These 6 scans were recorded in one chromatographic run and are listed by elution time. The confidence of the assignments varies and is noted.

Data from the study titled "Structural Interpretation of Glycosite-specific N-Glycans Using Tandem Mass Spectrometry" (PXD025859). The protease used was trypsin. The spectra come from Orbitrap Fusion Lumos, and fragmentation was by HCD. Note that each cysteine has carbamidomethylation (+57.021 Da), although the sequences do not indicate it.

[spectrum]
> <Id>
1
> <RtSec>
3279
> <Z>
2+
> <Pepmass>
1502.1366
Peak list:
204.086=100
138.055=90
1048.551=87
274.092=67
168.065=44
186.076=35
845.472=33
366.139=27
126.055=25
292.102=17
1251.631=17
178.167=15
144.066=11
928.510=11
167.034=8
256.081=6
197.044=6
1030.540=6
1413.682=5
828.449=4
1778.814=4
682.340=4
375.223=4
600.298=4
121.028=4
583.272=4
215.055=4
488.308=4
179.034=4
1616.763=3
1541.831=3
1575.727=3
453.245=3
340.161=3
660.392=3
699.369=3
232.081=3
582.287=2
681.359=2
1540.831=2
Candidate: AN[Glycan:HexNAc6Hex4NeuAc1]ATIEVK
Confidence: probable, 90%
Other possibilities: nothing close
Calculated mass: 3002.2484 Da | Intensity explained: 84%
What each peak is:
mz,ion
204.086,ox HexNAc
138.055,ox HexNAc fragment
1048.551,Y1
274.092,ox NeuAc-H2O
168.065,ox HexNAc-2H2O
186.076,ox HexNAc-H2O
845.472,Y0
366.139,ox HexHexNAc
292.102,ox NeuAc
1251.631,Y2
144.066,ox HexNAc fragment
1413.682,Y3
682.340,b7-NH3
375.223,y3
600.298,b6
583.272,b6-NH3
488.308,y4
1575.727,Y4
453.245,b5-H2O
340.161,b4-H2O
660.392,y6
699.369,b7
582.287,b6-H2O
681.359,b7-H2O

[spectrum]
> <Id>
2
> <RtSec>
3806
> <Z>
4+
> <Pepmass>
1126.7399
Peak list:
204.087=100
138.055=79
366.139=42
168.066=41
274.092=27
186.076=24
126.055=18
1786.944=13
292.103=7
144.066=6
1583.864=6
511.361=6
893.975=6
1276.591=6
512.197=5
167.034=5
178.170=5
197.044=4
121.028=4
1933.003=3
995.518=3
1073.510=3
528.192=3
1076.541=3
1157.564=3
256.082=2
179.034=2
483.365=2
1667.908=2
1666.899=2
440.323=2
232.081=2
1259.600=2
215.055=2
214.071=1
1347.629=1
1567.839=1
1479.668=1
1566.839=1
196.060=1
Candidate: unknown

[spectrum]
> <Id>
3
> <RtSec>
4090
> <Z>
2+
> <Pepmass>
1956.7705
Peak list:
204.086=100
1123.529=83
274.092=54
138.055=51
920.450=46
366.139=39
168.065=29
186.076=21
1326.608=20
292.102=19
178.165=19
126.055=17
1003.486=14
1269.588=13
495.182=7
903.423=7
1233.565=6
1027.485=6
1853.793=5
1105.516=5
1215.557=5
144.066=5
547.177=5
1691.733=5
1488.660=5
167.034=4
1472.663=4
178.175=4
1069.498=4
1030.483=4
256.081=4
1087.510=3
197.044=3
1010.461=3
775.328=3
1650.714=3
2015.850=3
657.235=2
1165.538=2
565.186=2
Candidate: unknown

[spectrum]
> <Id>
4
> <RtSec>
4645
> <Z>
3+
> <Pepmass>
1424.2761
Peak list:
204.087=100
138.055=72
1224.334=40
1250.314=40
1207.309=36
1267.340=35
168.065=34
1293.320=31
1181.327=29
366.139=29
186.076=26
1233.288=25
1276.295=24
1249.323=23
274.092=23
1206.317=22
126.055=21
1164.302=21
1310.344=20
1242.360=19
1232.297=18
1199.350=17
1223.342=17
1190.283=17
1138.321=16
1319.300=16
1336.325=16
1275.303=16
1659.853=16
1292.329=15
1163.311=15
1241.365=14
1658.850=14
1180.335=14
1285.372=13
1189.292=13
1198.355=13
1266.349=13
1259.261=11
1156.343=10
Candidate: no reliable match

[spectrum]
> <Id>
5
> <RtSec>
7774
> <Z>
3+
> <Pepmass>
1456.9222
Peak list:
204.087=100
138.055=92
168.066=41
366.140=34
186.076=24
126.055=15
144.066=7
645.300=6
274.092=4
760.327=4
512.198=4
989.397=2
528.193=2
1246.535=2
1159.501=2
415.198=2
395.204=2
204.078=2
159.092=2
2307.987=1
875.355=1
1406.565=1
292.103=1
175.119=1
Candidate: unassigned

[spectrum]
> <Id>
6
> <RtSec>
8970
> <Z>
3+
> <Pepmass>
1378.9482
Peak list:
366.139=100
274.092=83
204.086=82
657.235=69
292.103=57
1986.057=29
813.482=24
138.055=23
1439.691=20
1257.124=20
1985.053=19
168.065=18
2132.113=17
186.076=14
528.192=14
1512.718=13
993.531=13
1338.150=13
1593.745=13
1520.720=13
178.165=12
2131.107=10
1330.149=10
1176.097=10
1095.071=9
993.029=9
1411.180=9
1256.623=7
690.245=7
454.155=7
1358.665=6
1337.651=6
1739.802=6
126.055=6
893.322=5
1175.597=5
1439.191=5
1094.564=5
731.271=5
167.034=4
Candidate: no reliable match